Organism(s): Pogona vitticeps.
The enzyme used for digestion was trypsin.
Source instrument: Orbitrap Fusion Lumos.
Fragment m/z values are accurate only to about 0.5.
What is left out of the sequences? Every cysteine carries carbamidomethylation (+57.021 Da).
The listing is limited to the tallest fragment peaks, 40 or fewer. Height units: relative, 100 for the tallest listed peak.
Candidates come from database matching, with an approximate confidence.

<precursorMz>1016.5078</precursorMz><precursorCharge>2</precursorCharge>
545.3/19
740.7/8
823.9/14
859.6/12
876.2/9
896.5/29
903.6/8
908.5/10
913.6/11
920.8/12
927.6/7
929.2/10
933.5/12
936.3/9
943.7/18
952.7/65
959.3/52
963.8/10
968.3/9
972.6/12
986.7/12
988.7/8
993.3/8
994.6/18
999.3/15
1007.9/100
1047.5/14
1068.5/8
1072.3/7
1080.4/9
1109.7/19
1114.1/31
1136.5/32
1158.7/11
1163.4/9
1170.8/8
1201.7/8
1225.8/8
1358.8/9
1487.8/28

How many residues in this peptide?
Its length is 18 residues.

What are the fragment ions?
896.5 -> y8+, 1158.7 -> y10+ +FD, 1358.8 -> y12+ +TV, 1487.8 -> y13+ +E, 959.3 -> y17++, 545.3 -> b5+, 1136.5 -> b10+, 859.6 -> b15++, 943.7 -> b17++ +PA, 994.6 -> y9-NH3+, 1007.9 -> p-H2O++

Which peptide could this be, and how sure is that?
DRTGDETVFDRPKEAPAK
Assignment confidence: very strong, 99%
Next best: n/a

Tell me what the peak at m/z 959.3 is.
m/z 959.3, ion y17++, the last 17 residues (RTGDETVFDRPKEAPAK), charge 2+.

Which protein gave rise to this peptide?
Musculoskeletal embryonic nuclear protein 1 (LOC110080623, A0ABM5FKC3), residues 375 to 392.

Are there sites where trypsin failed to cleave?
Missed sites: 2, after R2 and K13.

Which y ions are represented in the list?
y8, y10, y12, y13 and y17.